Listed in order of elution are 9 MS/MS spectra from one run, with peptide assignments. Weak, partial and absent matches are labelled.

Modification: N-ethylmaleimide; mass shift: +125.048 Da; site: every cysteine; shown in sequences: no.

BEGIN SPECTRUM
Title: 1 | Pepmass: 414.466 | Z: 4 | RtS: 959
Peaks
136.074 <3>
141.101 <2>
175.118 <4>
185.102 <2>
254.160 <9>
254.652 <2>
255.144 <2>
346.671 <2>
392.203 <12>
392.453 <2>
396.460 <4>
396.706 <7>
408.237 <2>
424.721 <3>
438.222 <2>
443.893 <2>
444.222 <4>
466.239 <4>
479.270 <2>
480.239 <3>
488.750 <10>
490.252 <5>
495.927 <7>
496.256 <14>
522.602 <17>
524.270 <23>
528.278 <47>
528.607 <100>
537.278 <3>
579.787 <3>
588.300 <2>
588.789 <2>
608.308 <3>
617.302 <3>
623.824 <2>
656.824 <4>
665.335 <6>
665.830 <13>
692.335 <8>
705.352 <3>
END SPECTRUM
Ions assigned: [(175.118, "y1"), (466.239, "y4"), (692.335, "y6"), (346.671, "y6^2"), (424.721, "y7^2"), (488.750, "y8^2"), (524.270, "y9^2"), (588.789, "y10^2"), (617.302, "y11^2"), (665.830, "y12^2"), (444.222, "y12^3"), (496.256, "y13^3"), (528.607, "y14^3"), (396.706, "y14^4"), (479.270, "b5"), (608.308, "b6"), (623.824, "b12^2"), (480.239, "y8-NH3^2"), (579.787, "y10-H2O^2"), (656.824, "y12-H2O^2"), (141.101, "a2"), (254.160, "internal PR"), (408.237, "internal PRPG"), (537.278, "internal PRPGQ(deam)"), (136.074, "immonium Y")]
ID: APRPGQ(deam)AQRPEGAYR
Chance of being right: 0.98
Modified residues: deamidation on Q6; Formula: C70H111N25O22

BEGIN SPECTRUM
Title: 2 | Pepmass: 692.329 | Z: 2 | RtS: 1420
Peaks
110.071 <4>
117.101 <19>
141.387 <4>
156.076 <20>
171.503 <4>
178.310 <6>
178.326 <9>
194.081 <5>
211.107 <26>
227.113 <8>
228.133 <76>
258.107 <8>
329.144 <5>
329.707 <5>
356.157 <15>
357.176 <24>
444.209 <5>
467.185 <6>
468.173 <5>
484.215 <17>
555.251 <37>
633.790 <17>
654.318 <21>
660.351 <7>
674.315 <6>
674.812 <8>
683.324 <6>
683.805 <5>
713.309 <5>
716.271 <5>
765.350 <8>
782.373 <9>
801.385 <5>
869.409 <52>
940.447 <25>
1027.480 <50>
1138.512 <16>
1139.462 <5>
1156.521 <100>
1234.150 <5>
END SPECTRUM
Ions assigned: [(156.076, "y1"), (227.113, "y2"), (356.157, "y3"), (484.215, "y4"), (555.251, "y5"), (654.318, "y6"), (782.373, "y7"), (869.409, "y8"), (940.447, "y9"), (1027.480, "y10"), (1156.521, "y11"), (228.133, "b2"), (357.176, "b3"), (444.209, "b4"), (467.185, "y4-NH3"), (765.350, "y7-NH3"), (1138.512, "y11-H2O"), (633.790, "y12-H2O^2"), (211.107, "b2-NH3"), (713.309, "b7-NH3"), (683.324, "precursor-H2O^2"), (258.107, "internal QE"), (329.144, "internal AQE"), (110.071, "immonium H")]
ID: VQESASQVAQEAH
Chance of being right: 0.99
Modified residues: none; Formula: C56H90N18O23

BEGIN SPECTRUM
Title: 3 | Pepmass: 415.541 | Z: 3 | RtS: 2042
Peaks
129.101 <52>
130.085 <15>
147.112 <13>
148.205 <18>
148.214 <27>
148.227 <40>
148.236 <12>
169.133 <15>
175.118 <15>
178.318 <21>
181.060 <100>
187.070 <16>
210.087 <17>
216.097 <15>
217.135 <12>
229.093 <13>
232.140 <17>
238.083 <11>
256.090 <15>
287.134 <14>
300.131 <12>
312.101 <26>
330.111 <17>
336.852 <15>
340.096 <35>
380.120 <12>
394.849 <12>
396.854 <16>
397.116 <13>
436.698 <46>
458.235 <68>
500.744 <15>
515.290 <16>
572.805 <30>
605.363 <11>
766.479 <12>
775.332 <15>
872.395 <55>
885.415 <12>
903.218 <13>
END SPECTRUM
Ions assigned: [(175.118, "y1"), (232.140, "y2"), (458.235, "y4"), (287.134, "y5^2"), (775.332, "y6"), (872.395, "y7"), (436.698, "y7^2"), (500.744, "y8^2"), (217.135, "a2")]
ID: IMKPW(ox)DPEGR
Chance of being right: 0.75

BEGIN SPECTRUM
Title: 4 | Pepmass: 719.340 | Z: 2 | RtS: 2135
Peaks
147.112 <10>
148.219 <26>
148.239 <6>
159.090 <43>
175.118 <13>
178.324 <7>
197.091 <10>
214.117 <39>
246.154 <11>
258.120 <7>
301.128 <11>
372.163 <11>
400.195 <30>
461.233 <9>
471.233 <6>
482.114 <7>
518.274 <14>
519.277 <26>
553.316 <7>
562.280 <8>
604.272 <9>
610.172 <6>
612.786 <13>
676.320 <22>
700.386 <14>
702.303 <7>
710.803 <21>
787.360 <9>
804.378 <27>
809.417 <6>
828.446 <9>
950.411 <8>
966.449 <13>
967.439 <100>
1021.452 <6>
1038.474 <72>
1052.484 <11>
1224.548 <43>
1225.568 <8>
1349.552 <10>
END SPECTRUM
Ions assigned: [(147.112, "y1"), (461.233, "y4"), (562.280, "y5"), (676.320, "y6"), (804.378, "y7"), (967.439, "y8"), (1038.474, "y9"), (1224.548, "y10"), (612.786, "y10^2"), (214.117, "b2"), (400.195, "b3"), (471.233, "b4"), (787.360, "y7-NH3"), (950.411, "y8-NH3"), (1021.452, "y9-NH3"), (604.272, "y10-NH3^2"), (197.091, "b2-NH3"), (258.120, "internal WA"), (301.128, "internal NW"), (372.163, "internal NWA"), (159.090, "immonium W")]
ID: VNWAYQNTN(deam)AQK
Chance of being right: 0.50
Alternative assignments: VNWAYQNTNAQ(deam)K 0.45

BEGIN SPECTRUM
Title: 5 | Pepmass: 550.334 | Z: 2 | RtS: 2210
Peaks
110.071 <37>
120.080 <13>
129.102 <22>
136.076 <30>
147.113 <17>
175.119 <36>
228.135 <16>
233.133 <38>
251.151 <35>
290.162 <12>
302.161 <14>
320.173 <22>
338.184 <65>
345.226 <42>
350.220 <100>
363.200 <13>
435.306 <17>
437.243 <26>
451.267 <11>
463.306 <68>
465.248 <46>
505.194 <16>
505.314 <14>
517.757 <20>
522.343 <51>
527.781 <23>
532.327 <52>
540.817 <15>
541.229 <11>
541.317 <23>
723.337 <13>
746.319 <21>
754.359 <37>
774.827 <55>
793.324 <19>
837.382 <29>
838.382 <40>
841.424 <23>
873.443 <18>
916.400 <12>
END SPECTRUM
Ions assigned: [(175.119, "y1"), (338.184, "y2"), (451.267, "y3"), (251.151, "b2"), (350.220, "b3"), (320.173, "y2-H2O"), (110.071, "immonium H"), (136.076, "immonium Y")]
ID: LHVSVLLYR
Chance of being right: 0.98
Modified residues: none; Formula: C52H86N14O12; Taxon: Rhodotorula toruloides

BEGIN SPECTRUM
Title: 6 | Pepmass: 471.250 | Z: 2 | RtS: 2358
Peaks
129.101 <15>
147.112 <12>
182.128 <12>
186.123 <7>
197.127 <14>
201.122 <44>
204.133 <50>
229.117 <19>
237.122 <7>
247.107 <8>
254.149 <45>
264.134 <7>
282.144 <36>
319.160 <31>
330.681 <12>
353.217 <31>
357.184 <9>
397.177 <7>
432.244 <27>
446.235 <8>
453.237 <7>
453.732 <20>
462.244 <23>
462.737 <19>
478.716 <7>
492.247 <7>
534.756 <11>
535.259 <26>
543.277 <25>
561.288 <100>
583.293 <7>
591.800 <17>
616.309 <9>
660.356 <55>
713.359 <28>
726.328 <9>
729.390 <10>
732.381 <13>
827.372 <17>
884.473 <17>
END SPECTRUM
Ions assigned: [(147.112, "y1"), (204.133, "y2"), (319.160, "y3"), (432.244, "y4"), (561.288, "y5"), (660.356, "y6"), (330.681, "y6^2"), (884.473, "y8"), (282.144, "b3"), (129.101, "y1-H2O"), (186.123, "y2-H2O"), (543.277, "y5-H2O"), (264.134, "b3-H2O"), (492.247, "b5-H2O"), (254.149, "a3"), (462.244, "precursor-H2O^2"), (462.737, "precursor-NH3^2"), (201.122, "internal VE-CO"), (229.117, "internal VE")]
ID: GQ(-nh3)LVEIDGK
Chance of being right: 0.70

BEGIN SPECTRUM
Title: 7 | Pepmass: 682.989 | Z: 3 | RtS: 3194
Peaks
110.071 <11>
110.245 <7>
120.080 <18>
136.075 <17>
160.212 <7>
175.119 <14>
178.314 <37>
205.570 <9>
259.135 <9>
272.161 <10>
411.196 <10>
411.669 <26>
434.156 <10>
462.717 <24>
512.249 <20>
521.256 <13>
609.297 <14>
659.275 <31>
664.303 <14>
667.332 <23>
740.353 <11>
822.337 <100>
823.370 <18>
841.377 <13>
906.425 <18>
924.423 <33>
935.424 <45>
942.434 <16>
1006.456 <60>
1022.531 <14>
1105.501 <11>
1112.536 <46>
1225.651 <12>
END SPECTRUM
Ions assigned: [(175.119, "y1"), (659.275, "y5"), (822.337, "y6"), (411.669, "y6^2"), (935.424, "y7"), (1006.456, "y8"), (609.297, "b6"), (841.377, "b8"), (942.434, "b9"), (521.256, "b10^2"), (1112.536, "b11"), (823.370, "b8-H2O"), (924.423, "b9-H2O"), (462.717, "b9-H2O^2"), (512.249, "b10-H2O^2"), (272.161, "internal TVA"), (110.071, "immonium H"), (136.075, "immonium Y")]
ID: TAHELGMTTVAIYSH(ox)EDR
Chance of being right: 0.70

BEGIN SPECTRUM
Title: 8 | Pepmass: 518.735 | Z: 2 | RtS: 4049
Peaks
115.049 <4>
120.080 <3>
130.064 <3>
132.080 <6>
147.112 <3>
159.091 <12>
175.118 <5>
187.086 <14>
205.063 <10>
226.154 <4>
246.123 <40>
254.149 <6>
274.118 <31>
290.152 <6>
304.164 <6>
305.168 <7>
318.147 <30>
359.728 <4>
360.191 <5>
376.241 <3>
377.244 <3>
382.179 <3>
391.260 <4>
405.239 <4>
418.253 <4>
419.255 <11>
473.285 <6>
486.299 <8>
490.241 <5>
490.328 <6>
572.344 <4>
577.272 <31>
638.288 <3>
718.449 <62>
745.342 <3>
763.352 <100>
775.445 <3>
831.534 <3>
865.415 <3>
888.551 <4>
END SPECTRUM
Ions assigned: [(175.118, "y1"), (304.164, "y2"), (490.241, "y3"), (577.272, "y4"), (763.352, "y5"), (382.179, "y5^2"), (274.118, "b2"), (745.342, "y5-H2O"), (246.123, "a2"), (159.091, "immonium W")]
ID: SWWSWER
Chance of being right: 0.99
Modified residues: none; Formula: C50H61N13O12

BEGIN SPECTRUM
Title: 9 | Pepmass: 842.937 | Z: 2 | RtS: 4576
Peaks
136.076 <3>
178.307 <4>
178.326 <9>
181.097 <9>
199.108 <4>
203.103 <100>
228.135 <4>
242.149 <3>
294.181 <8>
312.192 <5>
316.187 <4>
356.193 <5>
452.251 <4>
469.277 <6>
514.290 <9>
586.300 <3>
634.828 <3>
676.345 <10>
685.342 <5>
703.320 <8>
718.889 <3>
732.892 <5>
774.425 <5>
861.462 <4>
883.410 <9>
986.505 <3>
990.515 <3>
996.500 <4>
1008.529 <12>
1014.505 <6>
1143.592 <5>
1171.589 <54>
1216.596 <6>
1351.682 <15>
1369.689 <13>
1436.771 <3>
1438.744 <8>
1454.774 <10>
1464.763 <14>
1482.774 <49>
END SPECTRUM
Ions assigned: [(203.103, "y2"), (316.187, "y3"), (514.290, "y5"), (1216.596, "y11"), (242.149, "b3"), (356.193, "b4"), (469.277, "b5"), (774.425, "b8"), (861.462, "b9"), (1008.529, "b10"), (1171.589, "b11"), (586.300, "b11^2"), (634.828, "b12^2"), (1369.689, "b13"), (685.342, "b13^2"), (1482.774, "b14"), (452.251, "b5-NH3"), (990.515, "b10-H2O"), (1351.682, "b13-H2O"), (676.345, "b13-H2O^2"), (1464.763, "b14-H2O"), (732.892, "b14-H2O^2"), (1143.592, "a11"), (1454.774, "a14"), (181.097, "internal PT-H2O"), (199.108, "internal PT"), (228.135, "internal IN"), (294.181, "internal PTL-H2O"), (312.192, "internal PTL"), (703.320, "internal PAHSFY"), (136.076, "immonium Y")]
ID: GAINLPAHSFYPTLPS
Chance of being right: 0.99
Modified residues: none; Formula: C79H117N19O22

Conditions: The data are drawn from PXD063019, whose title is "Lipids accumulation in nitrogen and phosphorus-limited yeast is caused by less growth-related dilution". The study's record names Yarrowia lipolytica and Rhodotorula toruloides. Experimental condition: strain: IFO0880; material: cells; method: label-free data-dependent acquisition, Orbitrap Fusion Lumos. Digestion of the proteins employed trypsin. Peptide fragmentation: HCD.